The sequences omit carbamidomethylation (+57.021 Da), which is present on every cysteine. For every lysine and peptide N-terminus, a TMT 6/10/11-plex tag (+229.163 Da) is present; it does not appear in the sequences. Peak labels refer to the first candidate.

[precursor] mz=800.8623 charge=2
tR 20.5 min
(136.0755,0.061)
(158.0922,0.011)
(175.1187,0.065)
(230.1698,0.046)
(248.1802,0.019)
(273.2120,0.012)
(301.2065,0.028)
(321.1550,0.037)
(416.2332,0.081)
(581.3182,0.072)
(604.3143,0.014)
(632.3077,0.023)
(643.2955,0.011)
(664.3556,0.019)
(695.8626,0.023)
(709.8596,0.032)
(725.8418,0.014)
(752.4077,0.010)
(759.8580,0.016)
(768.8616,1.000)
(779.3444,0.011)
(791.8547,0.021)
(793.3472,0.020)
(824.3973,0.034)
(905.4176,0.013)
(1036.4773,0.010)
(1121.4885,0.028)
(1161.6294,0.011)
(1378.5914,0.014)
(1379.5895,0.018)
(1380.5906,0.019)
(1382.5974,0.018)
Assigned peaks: [(768.86, "prec-CH4SO²⁺"), (416.23, "b2"), (175.12, "y1"), (136.08, "imm(Y)"), (230.17, "tag ion"), (321.16, "y2-NH3"), (301.21, "b1"), (1121.49, "y9-CH4SO"), (632.31, "b4"), (791.85, "prec-H2O²⁺"), (604.31, "a4"), (905.42, "y7-CH4SO"), (273.21, "a1"), (779.34, "b5"), (158.09, "y1-NH3"), (1036.48, "b8-CH4SO")]
Shortlist:
1. ADSEM[Oxidation]YASYYR (confident, 99%)
Monoisotopic mass: 1599.7078 Da
Share of listed intensity explained: 81%
Bonds covered: 5 of 10
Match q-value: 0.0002
Organism: Oceanidesulfovibrio marinus
Precursor neutral mass: 1599.710 Da
Stretches of unproven order: S3-E4, Y6-Y10

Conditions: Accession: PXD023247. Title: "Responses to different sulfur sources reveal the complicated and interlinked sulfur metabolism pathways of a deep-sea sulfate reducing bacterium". This sample is of Oceanidesulfovibrio marinus origin. Recorded for this sample: run type: fraction series; strain: CS1; material: cells. The digest was prepared with trypsin. Note that the data were acquired on Q Exactive Plus with HCD fragmentation.